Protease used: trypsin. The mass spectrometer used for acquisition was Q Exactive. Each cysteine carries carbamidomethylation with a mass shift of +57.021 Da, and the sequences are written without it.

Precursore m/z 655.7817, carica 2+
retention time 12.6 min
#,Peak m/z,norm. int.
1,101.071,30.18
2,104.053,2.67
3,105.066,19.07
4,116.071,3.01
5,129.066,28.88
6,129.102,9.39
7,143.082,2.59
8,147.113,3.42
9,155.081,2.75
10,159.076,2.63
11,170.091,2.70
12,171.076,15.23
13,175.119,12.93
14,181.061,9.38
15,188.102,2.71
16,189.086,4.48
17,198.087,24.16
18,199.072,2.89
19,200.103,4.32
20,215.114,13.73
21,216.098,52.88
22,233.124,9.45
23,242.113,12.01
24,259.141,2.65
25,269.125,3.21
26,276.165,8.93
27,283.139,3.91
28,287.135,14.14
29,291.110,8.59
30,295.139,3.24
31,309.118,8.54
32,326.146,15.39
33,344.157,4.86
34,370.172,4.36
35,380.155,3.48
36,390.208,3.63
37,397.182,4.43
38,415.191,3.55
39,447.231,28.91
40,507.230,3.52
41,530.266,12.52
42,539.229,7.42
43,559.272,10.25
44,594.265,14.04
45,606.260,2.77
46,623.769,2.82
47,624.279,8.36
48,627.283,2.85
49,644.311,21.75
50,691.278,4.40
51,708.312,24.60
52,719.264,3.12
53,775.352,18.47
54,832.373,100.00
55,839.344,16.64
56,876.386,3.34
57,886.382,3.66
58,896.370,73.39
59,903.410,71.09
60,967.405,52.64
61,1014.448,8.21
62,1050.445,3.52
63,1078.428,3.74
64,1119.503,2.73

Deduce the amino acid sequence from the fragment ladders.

The precursor's neutral mass is 1309.549 Da, given m/z 655.7817 and charge 2+.

y ions in order from the C-terminus, measured from water plus a proton (19.018):
y1 175.119: +156.101 = R
y2 276.165: +101.046 = T
y3 390.208: +114.043 = N
y4 447.231: +57.023 = G
y5 594.265: +147.034 = M(+15.99)
y6 708.312: +114.047 = N
y7 839.344: +131.032 = M
y8 896.370: +57.026 = G
y9 967.405: +71.035 = A
How far from the last y ion to MH+? 343.15 = a stretch that the mass alone does not identify

b ladder, read from the N-terminal end, beginning with a proton (1.007):
b? 129.066: +128.059 = possibly Q, or A + G
b? 216.098: +87.032 = S
b? 344.157: +128.059 = Q
b? 415.191: +71.034 = A

Result: {128.059}SQAGMNM[Oxidation]GNTR, incomplete where a mass is shown.

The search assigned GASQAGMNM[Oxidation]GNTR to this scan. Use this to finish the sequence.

GA accounts for the 128.059 gap (calc. 128.059).
Whole peptide: calculated 1309.550 Da, measured 1309.549.

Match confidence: 0.99
Peak assignments:
m/z 101.071: a2
m/z 104.053: imm(M)
m/z 129.066: b2
m/z 159.076: internal AS
m/z 175.119: y1
m/z 188.102: a3
m/z 198.087: b3-H2O
m/z 200.103: internal QA
m/z 216.098: b3
m/z 259.141: y2-NH3
m/z 269.125: internal ASQ-H2O
m/z 276.165: y2
m/z 287.135: internal ASQ
m/z 326.146: b4-H2O
m/z 344.157: b4
m/z 390.208: y3
m/z 397.182: b5-H2O
m/z 415.191: b5
m/z 447.231: y4
m/z 530.266: y5-CH4SO
m/z 539.229: y10-H2O++
m/z 594.265: y5
m/z 644.311: y6-CH4SO
m/z 691.278: y6-NH3
m/z 708.312: y6
m/z 775.352: y7-CH4SO
m/z 832.373: y8-CH4SO
m/z 839.344: y7
m/z 896.370: y8
m/z 903.410: y9-CH4SO
m/z 967.405: y9
m/z 1078.428: y10-NH3